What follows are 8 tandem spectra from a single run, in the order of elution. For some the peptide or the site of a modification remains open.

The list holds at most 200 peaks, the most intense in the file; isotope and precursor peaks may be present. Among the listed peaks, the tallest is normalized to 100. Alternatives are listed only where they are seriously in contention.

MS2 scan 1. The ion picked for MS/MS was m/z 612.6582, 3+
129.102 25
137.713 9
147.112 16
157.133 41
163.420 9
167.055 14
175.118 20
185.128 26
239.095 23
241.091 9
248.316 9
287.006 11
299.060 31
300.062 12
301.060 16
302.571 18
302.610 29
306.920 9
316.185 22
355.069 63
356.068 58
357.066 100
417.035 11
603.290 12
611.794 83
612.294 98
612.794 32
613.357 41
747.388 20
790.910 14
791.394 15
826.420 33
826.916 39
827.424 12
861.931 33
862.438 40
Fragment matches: 147.112 [y(1) +K], 747.388 [y(12)^2], 826.420 [y(14)^2 +AS], 861.931 [y(15)^2 +A], 185.128 [b(2) +IA], 129.102 [y(1)-H2O], 157.133 [a(2)], 826.916 [y(14)^2 M+1], 827.424 [y(14)^2 M+2], 862.438 [y(15)^2 M+1]
What it could be:
1) IAASTAQKEDRQNYIK (90%)

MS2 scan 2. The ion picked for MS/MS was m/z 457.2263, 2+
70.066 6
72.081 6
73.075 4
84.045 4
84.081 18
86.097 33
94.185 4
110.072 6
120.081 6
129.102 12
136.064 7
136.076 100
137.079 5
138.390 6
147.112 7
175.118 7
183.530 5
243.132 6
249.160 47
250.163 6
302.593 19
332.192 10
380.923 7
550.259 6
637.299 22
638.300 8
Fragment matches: 147.112 [y(1) +K], 332.192 [y(3) +NA], 550.259 [y(5) +SM], 637.299 [y(6) +S], 129.102 [y(1)-H2O], 249.160 [a(2)], 84.081 [immonium K-NH3], 86.097 [immonium L/I], 136.076 [immonium Y], 137.079 [immonium Y M+1], 250.163 [a(2) M+1], 638.300 [y(6) M+1]
What it could be:
1) YLSSMNAK (80%)

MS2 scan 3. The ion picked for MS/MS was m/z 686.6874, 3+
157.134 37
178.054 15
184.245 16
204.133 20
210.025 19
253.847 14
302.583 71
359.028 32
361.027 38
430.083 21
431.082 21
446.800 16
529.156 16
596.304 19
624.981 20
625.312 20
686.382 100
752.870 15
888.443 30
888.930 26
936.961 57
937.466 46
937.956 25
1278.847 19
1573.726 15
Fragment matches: no assignments
What it could be: no reliable match

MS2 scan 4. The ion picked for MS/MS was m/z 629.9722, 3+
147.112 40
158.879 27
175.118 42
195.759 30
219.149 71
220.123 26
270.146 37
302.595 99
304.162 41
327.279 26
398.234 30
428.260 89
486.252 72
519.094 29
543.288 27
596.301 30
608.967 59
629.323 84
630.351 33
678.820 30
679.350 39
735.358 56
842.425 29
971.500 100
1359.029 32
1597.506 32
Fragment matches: 175.118 [y(1) +R], 428.260 [y(4) +GPV], 543.288 [y(5) +D], 678.820 [y(11)^2], 735.358 [y(12)^2 +I], 842.425 [y(14)^2 +TL]
What it could be:
1) M[+15.9949]GTLIDRFEEHDGPVR (90%)

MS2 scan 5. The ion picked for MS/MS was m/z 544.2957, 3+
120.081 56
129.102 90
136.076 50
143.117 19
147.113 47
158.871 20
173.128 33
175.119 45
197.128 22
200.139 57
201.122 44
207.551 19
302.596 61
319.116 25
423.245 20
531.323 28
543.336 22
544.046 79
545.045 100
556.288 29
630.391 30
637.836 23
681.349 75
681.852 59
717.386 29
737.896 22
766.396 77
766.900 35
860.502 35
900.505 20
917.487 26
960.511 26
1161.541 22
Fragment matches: 147.113 [y(1) +K], 717.386 [y(6)], 917.487 [y(8) +TV], 637.836 [y(11)^2 +LDE], 681.349 [y(12)^2 +S], 737.896 [y(13)^2 +I], 766.396 [y(14)^2 +G], 129.102 [a(2)], 681.852 [y(12)^2 M+1], 766.900 [y(14)^2 M+1]
What it could be:
1) VGISLDETVGREEVK (90%)

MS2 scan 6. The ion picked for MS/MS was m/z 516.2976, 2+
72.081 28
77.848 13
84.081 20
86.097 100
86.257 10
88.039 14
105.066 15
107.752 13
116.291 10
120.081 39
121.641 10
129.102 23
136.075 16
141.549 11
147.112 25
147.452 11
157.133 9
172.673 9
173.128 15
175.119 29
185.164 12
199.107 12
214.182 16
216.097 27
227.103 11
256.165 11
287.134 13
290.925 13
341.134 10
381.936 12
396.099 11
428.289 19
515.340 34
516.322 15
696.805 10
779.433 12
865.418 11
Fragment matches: 147.112 [y(1) +K], 428.289 [y(4) +PAL], 216.097 [b(2) +SQ], 287.134 [b(3) +A], 129.102 [y(1)-H2O], 84.081 [immonium K-NH3], 86.097 [immonium L/I], 120.081 [immonium F]
What it could be:
1) SQAFGLPALK (60%)

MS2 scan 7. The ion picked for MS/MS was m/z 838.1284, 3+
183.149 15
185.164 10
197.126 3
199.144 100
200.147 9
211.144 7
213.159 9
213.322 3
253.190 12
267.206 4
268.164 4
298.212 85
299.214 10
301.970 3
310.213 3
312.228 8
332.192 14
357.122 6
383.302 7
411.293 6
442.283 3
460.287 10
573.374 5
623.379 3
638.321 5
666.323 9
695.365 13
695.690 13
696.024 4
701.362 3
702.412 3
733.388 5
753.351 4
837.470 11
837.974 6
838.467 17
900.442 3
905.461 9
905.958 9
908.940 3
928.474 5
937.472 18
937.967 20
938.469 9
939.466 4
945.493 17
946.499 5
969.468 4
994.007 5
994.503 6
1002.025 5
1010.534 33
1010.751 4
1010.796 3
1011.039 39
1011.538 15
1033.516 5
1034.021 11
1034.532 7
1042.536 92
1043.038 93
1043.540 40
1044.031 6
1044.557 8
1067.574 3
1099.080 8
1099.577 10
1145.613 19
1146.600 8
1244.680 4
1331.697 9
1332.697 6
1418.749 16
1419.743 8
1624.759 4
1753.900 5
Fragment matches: no assignments
What it could be: none found

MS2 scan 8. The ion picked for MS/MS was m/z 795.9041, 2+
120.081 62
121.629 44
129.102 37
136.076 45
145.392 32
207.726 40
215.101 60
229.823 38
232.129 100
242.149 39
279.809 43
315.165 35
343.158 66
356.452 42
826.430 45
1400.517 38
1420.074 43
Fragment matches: 232.129 [y(2) +NV], 343.158 [b(4)], 826.430 [b(9)], 215.101 [y(2)-NH3], 129.102 [a(2)], 315.165 [a(4)], 242.149 [internal-ALG], 136.076 [immonium Y]
What it could be:
1) VGDAVGEVVYALGENV (60%)

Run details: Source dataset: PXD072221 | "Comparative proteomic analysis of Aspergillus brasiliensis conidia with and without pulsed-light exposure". Taxonomy: Aspergillus brasiliensis CBS 101740. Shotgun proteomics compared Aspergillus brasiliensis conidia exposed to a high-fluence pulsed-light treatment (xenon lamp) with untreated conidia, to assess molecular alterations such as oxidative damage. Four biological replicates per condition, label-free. Conditions of this sample: strain: CBS 101740; material: conidia; treatment: untreated control; dose: 0 J/cm2. Digest: trypsin. Mass spectrometer: Q Exactive HF.